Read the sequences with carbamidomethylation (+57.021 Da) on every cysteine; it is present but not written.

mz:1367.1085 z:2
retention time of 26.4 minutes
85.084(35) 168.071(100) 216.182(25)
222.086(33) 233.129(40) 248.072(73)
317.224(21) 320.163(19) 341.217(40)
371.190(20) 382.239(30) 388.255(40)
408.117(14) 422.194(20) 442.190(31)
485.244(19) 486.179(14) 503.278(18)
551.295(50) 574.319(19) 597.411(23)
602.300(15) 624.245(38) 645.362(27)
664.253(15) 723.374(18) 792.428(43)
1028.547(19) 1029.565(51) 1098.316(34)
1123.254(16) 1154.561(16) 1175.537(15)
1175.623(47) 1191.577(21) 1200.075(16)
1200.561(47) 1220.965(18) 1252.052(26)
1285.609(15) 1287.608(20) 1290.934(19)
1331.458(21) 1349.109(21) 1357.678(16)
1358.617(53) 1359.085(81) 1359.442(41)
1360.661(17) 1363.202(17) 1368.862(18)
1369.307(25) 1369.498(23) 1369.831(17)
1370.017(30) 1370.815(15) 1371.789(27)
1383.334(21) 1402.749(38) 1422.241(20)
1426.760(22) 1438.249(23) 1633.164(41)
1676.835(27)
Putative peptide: CSSPYSCSECLQVFHVFAGEALGK - very likely
Monoisotopic mass: 2732.2033 Da | Precursor mass error: -0.3 ppm | Intensity explained: 27% | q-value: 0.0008 | Observed mass: 2732.202 Da | Residues whose order the peaks leave open: C1-S2, P4-L11, Q12-V13, H15-V16, G19-E20, L22-K24
Annotation: {"y3 +LGK": 317.224, "y4 +A": 388.255, "y6 +GE": 574.319, "y7 +A": 645.362, "y8 +F": 792.428, "y10 +HV": 1028.547, "y11 +F": 1175.623, "y13 +QV": 1402.749, "y21++": 1200.075, "b2 +CS": 248.072, "b11": 1331.458, "b6-H2O": 664.253, "parent-NH3++": 1358.617, "internal-LQV": 341.217, "internal-GEAL": 371.190}

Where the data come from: The proteins underwent trypsin digestion. Acquired with CID fragmentation.